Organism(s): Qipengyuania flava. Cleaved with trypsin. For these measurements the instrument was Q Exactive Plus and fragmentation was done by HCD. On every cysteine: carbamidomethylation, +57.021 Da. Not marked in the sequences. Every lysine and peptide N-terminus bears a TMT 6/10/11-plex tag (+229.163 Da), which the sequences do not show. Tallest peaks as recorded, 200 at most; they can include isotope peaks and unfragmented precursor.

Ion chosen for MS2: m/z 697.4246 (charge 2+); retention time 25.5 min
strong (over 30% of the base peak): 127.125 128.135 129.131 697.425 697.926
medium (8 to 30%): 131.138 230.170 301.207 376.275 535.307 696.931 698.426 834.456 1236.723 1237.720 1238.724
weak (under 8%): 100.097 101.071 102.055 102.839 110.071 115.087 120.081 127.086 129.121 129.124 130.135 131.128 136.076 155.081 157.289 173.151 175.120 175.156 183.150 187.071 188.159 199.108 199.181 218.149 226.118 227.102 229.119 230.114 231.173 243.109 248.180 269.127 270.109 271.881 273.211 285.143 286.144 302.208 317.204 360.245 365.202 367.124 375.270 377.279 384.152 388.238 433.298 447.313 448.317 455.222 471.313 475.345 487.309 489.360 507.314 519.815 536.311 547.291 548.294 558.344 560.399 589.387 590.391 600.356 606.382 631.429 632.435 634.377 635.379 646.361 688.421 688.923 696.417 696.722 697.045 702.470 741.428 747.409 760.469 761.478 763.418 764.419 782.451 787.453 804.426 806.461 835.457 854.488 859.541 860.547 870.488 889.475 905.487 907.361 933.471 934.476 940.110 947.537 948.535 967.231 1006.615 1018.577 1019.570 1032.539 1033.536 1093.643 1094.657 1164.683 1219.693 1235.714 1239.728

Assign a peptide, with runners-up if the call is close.
ASFVEALAK
Confidence in the match: 0.99
Also possible: none found

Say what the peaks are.
376.275 y1
447.313 y2
560.399 y3
631.429 y4
760.469 y5
859.541 y6
1006.615 y7
1093.643 y8
301.207 b1
388.238 b2
535.307 b3
634.377 b4
763.418 b5
834.456 b6
947.537 b7
1018.577 b8
273.211 a1
360.245 a2
507.314 a3
606.382 a4
806.461 a6
688.421 precursor-H2O(2+)
697.425 precursor(2+)
229.119 VE internal
102.055 imm(E)
120.081 imm(F)
230.170 whole tag
127.125 reporter
128.135 reporter
129.131 reporter
130.135 reporter
131.138 reporter
231.173 whole tag 13C
302.208 b1 13C
377.279 y1 13C
448.317 y2 13C
536.311 b3 13C
632.435 y4 13C
635.379 b4 13C
688.923 precursor-H2O(2+) 13C
697.926 precursor(2+) 13C
698.426 precursor(2+) 13C2
761.478 y5 13C
764.419 b5 13C
835.457 b6 13C
860.547 y6 13C
948.535 b7 13C

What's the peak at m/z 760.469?
m/z 760.469 is y5: the last 5 residues (EALAK), charge 1+.

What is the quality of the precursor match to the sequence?
The computed m/z is 697.4264; the error is therefore -2.6 ppm.

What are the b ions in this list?
b1, b2, b3, b4, b5, b6, b7 and b8.

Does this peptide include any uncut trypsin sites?
No site was missed.